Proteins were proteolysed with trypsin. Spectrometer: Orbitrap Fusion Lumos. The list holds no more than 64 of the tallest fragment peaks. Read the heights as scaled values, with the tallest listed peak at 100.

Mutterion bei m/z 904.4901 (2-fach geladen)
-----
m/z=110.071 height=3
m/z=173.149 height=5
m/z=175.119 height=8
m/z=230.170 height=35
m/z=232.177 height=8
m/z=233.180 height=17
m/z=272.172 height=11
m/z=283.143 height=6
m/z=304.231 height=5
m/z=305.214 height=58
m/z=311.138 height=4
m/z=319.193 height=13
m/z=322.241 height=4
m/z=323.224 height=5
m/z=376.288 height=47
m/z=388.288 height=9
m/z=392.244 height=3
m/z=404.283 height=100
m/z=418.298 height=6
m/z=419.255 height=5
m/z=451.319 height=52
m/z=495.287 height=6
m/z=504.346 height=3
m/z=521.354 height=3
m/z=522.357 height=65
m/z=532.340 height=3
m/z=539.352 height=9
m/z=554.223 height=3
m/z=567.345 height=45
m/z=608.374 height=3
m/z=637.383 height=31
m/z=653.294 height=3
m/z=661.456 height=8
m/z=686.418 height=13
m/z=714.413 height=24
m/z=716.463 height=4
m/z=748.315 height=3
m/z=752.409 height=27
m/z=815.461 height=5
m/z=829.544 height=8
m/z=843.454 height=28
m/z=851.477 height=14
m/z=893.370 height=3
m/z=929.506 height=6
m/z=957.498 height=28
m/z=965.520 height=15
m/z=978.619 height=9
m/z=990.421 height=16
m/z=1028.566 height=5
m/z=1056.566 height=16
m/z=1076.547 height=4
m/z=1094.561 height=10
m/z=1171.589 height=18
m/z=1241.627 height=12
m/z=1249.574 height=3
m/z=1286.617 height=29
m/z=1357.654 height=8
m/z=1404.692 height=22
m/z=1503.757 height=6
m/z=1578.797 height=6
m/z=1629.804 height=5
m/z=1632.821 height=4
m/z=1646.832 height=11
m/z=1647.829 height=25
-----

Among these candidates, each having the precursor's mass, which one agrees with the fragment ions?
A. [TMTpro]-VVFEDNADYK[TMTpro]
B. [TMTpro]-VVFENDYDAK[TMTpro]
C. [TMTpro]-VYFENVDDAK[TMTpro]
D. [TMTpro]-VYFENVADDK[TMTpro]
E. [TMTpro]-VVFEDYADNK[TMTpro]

It is C, [TMTpro]-VYFENVDDAK[TMTpro].

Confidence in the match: 99%
Explained peaks: {"451.319": "y1", "522.357": "y2", "637.383": "y3", "752.409": "y4", "851.477": "y5", "965.520": "y6", "1094.561": "y7", "1241.627": "y8", "1404.692": "y9", "404.283": "b1", "567.345": "b2", "714.413": "b3", "843.454": "b4", "957.498": "b5", "1056.566": "b6", "1171.589": "b7", "1286.617": "b8", "1357.654": "b9", "504.346": "y2-H2O", "1076.547": "y7-H2O", "376.288": "a1", "539.352": "a2", "686.418": "a3", "815.461": "a4", "929.506": "a5", "1028.566": "a6", "283.143": "internal YF-CO", "311.138": "internal YF", "554.223": "internal YFEN", "305.214": "intact tag"}